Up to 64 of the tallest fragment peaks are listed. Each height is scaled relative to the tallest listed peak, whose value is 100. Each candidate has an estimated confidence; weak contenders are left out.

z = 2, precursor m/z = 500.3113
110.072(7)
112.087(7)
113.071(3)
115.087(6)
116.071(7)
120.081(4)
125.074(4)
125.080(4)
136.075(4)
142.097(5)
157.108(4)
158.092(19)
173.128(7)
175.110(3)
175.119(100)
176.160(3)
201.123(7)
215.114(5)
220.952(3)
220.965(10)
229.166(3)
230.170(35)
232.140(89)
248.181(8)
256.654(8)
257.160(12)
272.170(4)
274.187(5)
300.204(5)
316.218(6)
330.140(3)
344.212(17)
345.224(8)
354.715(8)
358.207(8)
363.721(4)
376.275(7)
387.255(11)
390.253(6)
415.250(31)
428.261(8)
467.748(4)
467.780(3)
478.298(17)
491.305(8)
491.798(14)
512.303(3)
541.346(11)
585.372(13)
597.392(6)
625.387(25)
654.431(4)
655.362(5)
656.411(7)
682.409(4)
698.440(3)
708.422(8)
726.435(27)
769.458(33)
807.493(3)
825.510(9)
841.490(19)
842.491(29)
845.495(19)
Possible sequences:
1. [+229.1629]-NAPITVR - 0.99
Formula: C41[13C]4H79N12[15N]O12
Mass error: +0.5 ppm
Explained intensity: 51%
Bonds covered: 6 of 6
Species: Oceanidesulfovibrio marinus
Specificity: one end was not made by the enzyme
Order not fixed by the main ion series: none
What each peak is:
immonium R-NH3	112.09
y1-H2O	157.11
y1-NH3	158.09
int TV-CO	173.13
y1	175.12
int TV	201.12
tag ion	230.17
y2-NH3	257.16
y2	274.19
a1	316.22
b1	344.21
y3-NH3	358.21
a2	387.26
b2	415.25
precursor-H2O 2+	491.31
precursor-NH3 2+	491.80
b3	512.30
y5	585.37
a4	597.39
b4	625.39
y6	656.41
a5	698.44
b5-H2O	708.42
b5	726.44
b6-H2O	807.49
b6	825.51

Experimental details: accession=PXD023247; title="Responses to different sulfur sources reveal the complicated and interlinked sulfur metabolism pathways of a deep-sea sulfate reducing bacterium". The biological source of the sample is Oceanidesulfovibrio marinus. Sample conditions: run type: fraction series; strain: CS1; material: cells. The protein sample was treated with trypsin for digestion. The spectra come from Q Exactive Plus, and fragmentation was by HCD.